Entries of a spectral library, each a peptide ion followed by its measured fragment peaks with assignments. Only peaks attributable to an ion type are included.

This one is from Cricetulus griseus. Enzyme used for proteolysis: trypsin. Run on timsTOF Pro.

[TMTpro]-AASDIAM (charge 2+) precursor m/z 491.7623
104.0540 9 immonium M
150.0590 27 y1
348.2550 2 a1
376.2520 10 b1
419.3000 1 a2
447.2850 9 b2
506.3260 3 a3
516.3110 10 b3-H2O
534.3210 11 b3
631.3360 2 b4-H2O
649.3460 100 b4
734.4370 6 a5
762.4280 5 b5
How sure: highly likely, 95%
Close rivals: [TMTpro]-AASDLAM - less likely, 5%